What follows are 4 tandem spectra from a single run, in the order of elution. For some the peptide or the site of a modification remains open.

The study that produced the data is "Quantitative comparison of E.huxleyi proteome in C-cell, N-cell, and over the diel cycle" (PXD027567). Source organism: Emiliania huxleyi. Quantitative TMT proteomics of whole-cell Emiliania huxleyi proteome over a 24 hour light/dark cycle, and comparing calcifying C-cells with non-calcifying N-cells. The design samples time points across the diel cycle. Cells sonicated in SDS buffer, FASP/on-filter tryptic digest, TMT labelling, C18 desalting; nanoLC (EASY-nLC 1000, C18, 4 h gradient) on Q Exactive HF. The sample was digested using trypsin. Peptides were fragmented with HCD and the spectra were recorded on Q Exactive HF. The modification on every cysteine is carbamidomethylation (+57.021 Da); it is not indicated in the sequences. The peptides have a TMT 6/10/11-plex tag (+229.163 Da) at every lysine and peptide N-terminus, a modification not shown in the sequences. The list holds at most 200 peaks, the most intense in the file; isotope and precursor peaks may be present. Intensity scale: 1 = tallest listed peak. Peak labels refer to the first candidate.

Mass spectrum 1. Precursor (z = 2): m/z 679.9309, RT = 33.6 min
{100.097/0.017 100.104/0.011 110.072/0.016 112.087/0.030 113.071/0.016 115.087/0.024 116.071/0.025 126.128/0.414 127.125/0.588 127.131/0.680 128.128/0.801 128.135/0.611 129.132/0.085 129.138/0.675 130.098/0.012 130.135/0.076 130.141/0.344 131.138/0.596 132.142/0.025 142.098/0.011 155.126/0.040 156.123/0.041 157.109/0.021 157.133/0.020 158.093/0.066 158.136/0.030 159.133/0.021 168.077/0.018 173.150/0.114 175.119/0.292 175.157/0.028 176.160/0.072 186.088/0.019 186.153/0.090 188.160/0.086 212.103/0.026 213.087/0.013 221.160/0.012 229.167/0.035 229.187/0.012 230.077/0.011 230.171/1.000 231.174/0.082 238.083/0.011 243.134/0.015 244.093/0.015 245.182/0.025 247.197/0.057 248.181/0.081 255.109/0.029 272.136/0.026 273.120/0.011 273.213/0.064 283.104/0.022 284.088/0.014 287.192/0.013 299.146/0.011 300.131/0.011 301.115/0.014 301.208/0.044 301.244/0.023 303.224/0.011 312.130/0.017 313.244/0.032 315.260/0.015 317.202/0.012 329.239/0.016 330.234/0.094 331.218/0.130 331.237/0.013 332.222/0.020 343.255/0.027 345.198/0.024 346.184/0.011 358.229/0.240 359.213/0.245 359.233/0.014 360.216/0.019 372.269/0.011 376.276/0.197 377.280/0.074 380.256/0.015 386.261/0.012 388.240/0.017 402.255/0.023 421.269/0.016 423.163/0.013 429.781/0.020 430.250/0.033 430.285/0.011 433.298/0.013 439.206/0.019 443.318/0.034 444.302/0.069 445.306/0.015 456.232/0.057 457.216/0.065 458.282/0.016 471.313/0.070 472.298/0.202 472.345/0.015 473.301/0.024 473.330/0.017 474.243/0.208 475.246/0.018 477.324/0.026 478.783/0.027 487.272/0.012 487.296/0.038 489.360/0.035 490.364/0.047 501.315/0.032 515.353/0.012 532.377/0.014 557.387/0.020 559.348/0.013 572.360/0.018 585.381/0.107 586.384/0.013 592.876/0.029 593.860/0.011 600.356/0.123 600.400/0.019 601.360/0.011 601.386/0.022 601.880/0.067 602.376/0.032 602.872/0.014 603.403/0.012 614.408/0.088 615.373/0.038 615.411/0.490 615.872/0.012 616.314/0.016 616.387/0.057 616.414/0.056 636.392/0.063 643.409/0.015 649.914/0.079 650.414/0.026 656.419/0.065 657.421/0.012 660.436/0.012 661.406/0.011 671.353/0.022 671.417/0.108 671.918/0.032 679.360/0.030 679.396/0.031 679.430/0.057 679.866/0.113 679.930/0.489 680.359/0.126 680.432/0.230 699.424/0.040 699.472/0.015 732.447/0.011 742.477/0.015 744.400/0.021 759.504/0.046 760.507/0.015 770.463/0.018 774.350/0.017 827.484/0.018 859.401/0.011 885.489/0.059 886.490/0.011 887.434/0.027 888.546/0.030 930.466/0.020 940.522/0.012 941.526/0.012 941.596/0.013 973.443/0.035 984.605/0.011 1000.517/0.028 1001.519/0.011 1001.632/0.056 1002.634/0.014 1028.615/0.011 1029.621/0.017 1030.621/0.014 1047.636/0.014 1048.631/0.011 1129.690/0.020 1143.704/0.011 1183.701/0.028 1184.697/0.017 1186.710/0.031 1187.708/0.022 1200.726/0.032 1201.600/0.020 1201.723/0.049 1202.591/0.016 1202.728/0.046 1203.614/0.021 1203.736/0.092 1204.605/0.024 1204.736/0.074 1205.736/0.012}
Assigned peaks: 112.087 = Imm-R-NH3, 126.128 = reporter, 127.125 = reporter, 127.131 = reporter, 128.128 = reporter, 128.135 = reporter, 129.132 = reporter, 129.138 = reporter, 130.135 = reporter, 130.141 = reporter, 131.138 = reporter, 132.142 = reporter M+1, 157.109 = y1-H2O, 158.093 = y1-NH3, 175.119 = y1, 230.171 = tag ion, 231.174 = tag ion M+1, 330.234 = a1, 331.237 = a1 M+1, 358.229 = b1, 359.233 = b1 M+1, 380.256 = y4²⁺, 443.318 = a2, 471.313 = b2, 501.315 = y6²⁺, 515.353 = y2-NH3, 532.377 = y2, 572.360 = a3, 592.876 = b6²⁺, 600.356 = b3, 601.360 = b3 M+1, 643.409 = y3-NH3, 660.436 = y3, 671.417 = p-NH3²⁺, 671.918 = p-NH3²⁺ M+1, 679.930 = p²⁺, 680.432 = p²⁺ M+1, 699.424 = b4, 742.477 = y4-NH3, 759.504 = y4, 760.507 = y4 M+1, 827.484 = b5, 888.546 = y5, 984.605 = y6-NH3, 1001.632 = y6, 1002.634 = y6 M+1
Top hit: QIEVQKR
Certainty: 70%
Precursor neutral mass: 1357.847 Da

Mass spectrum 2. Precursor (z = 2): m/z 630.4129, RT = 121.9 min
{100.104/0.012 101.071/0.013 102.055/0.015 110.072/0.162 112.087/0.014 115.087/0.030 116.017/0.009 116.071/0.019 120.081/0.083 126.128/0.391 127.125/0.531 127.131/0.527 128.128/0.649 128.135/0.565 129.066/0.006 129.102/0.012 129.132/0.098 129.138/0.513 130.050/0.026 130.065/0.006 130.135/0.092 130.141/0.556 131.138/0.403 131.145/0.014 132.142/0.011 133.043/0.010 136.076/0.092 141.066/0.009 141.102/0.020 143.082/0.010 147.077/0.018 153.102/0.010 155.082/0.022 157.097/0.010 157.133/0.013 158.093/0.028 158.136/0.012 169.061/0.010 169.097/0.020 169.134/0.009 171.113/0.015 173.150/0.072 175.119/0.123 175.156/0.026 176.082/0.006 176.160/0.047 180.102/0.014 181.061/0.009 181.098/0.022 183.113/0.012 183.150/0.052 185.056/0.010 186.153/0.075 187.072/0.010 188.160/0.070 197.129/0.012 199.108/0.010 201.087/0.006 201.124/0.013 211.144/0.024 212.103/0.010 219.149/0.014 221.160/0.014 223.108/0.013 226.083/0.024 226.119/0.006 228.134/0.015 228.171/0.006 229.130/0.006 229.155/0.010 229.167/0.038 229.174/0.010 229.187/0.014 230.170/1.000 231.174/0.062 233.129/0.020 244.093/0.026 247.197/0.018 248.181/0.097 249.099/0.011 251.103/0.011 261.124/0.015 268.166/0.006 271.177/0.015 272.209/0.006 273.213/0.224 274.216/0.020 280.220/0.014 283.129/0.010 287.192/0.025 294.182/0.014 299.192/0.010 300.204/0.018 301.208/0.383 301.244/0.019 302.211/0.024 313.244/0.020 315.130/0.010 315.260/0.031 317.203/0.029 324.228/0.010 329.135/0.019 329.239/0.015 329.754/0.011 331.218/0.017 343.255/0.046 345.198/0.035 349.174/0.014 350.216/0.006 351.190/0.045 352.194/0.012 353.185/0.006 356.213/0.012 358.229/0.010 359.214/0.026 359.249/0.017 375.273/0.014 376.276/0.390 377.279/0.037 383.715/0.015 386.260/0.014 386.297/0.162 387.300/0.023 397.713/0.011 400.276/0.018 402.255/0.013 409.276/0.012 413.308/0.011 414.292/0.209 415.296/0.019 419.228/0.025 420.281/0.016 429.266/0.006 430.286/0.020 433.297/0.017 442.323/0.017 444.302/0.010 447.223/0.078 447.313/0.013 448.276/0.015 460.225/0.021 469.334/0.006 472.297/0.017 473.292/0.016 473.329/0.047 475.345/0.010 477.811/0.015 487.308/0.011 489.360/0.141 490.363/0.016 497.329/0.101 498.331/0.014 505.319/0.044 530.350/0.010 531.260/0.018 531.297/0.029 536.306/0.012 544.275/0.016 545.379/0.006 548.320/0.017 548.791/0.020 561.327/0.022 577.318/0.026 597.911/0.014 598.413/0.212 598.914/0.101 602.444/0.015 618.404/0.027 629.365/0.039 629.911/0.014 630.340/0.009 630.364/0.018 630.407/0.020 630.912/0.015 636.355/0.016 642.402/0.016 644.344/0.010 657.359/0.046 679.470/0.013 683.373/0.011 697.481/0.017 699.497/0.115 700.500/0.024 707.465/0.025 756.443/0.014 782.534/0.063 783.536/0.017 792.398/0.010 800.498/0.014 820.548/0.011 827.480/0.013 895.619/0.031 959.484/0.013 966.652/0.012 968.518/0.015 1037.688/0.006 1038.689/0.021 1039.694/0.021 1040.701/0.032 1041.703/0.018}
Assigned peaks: 126.128 = reporter, 127.125 = reporter, 127.131 = reporter, 128.128 = reporter, 128.135 = reporter, 129.132 = reporter, 129.138 = reporter, 130.135 = reporter, 130.141 = reporter, 131.138 = reporter, 131.145 = reporter, 132.142 = reporter M+1, 230.170 = tag ion, 231.174 = tag ion M+1, 273.213 = a1, 274.216 = a1 M+1, 301.208 = b1, 302.211 = b1 M+1, 324.228 = internal PIL, 359.249 = y1-NH3, 376.276 = y1, 377.279 = y1 M+1, 386.297 = a2, 387.300 = a2 M+1, 414.292 = b2, 415.296 = b2 M+1, 489.360 = y2, 490.363 = y2 M+1, 497.329 = b3-CH4SO, 498.331 = b3-CH4SO M+1, 561.327 = b3, 598.413 = p-CH4SO²⁺, 598.914 = p-CH4SO²⁺ M+1, 602.444 = y3, 699.497 = y4, 700.500 = y4 M+1, 707.465 = b5-CH4SO, 782.534 = y5-CH4SO, 783.536 = y5-CH4SO M+1, 820.548 = b6-CH4SO, 895.619 = y6-CH4SO
Top hit: AIM[Oxidation]PILK
Certainty: 75%
Precursor neutral mass: 1258.811 Da

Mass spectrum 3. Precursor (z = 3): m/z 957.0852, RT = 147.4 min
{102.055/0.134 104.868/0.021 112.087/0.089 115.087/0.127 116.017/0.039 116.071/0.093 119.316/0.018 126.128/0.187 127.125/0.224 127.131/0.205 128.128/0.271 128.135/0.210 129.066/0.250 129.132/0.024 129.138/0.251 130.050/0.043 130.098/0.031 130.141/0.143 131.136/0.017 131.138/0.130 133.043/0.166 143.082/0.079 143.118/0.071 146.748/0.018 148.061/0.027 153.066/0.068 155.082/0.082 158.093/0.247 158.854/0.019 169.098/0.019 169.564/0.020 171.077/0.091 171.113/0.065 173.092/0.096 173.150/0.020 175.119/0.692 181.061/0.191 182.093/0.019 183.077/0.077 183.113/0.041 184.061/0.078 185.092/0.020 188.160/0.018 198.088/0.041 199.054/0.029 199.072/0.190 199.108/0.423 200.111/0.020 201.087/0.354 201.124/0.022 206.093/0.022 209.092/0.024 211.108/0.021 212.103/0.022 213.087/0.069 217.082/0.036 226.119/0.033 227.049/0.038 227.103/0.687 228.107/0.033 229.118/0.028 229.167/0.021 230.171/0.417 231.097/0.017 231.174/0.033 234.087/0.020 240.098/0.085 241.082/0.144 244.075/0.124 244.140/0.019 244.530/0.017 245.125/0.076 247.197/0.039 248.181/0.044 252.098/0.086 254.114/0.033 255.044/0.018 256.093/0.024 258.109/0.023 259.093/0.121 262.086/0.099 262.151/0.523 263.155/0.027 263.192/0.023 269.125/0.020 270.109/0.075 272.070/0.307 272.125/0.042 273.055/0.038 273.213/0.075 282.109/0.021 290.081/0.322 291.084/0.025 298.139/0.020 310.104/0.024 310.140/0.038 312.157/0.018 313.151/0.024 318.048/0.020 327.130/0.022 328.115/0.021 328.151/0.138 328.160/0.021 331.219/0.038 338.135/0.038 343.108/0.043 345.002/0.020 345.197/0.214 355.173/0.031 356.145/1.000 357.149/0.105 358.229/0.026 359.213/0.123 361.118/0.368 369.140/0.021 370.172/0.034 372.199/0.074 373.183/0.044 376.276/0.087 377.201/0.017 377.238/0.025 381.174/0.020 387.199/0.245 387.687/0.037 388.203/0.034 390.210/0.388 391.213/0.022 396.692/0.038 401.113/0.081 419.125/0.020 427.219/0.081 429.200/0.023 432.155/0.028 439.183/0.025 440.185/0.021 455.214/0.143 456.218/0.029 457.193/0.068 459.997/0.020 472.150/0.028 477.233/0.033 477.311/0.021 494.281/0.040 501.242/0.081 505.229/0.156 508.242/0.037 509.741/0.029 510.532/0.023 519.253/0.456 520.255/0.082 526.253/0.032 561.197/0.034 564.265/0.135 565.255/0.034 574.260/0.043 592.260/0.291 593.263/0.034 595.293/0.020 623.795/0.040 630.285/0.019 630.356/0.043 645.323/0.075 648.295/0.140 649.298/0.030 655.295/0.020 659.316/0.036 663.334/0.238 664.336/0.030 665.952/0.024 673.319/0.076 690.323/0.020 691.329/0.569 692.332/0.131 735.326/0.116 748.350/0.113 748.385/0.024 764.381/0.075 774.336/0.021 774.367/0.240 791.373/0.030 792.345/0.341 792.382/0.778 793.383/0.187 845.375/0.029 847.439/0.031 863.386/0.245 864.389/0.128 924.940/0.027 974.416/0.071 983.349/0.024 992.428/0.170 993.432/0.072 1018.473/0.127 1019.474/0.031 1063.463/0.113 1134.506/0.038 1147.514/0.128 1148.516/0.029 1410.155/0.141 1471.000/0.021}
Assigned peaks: none
Top hit: no reliable match
Precursor neutral mass: 2868.234 Da

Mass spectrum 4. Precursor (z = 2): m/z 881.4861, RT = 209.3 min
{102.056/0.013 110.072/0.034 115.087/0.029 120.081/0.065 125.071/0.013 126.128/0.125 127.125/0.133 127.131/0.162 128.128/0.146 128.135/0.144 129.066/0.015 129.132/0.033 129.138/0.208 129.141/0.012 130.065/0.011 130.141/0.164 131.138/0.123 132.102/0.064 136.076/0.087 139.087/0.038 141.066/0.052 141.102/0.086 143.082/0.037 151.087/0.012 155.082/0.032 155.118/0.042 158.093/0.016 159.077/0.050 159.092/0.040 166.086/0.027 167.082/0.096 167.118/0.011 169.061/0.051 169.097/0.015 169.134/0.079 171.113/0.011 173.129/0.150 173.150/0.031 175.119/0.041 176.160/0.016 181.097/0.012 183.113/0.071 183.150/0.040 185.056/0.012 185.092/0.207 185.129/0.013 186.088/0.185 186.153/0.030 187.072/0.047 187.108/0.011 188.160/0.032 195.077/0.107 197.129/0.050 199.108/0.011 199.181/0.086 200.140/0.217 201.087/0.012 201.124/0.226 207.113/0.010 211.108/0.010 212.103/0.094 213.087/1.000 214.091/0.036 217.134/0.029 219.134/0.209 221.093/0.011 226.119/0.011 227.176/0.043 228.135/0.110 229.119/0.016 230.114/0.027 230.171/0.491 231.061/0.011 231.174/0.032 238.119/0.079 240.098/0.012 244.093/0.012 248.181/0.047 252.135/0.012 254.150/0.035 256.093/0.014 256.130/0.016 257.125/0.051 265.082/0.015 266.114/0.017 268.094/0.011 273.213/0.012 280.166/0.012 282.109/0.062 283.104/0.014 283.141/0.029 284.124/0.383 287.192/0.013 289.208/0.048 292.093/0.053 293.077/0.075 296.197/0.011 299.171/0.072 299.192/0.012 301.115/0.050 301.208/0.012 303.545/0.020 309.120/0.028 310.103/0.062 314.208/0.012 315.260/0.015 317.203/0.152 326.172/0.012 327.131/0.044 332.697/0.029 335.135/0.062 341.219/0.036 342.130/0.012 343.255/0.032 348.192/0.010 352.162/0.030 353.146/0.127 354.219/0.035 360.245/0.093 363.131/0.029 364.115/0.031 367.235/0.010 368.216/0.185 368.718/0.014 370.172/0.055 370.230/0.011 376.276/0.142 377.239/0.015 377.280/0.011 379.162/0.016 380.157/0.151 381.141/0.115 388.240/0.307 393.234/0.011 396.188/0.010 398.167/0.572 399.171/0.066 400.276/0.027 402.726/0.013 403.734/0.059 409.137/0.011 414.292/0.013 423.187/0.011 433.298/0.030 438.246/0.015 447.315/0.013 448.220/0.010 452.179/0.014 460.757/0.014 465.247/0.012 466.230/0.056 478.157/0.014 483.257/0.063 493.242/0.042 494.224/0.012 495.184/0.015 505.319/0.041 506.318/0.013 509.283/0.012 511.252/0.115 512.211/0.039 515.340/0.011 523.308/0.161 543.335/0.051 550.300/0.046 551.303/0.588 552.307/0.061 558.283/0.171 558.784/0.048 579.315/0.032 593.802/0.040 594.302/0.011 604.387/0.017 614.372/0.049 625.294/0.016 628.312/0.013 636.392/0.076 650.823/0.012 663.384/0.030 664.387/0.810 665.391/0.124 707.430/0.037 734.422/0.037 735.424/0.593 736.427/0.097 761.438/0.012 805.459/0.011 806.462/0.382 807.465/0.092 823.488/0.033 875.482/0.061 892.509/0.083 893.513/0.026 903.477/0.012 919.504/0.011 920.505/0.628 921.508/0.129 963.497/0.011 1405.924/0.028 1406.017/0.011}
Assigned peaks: none
Top hit: none found
Precursor neutral mass: 1760.958 Da